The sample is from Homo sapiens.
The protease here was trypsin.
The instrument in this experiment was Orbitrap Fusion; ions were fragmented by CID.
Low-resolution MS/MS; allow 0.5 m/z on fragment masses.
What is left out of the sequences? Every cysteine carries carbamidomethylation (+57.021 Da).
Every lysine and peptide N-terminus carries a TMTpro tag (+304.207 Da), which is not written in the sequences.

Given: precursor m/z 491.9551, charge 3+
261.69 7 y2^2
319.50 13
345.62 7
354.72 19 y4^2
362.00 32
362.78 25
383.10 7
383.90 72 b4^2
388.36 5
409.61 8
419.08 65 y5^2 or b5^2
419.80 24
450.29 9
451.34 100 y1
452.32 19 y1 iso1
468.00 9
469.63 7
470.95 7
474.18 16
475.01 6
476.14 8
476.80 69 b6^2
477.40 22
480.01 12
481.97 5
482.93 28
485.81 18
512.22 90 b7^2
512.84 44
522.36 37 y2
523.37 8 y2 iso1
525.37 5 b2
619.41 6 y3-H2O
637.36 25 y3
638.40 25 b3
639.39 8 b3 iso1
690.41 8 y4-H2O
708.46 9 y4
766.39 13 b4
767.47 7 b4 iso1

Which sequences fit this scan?
#1 YGIQADAK, probability 99%

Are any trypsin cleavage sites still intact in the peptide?
There are none.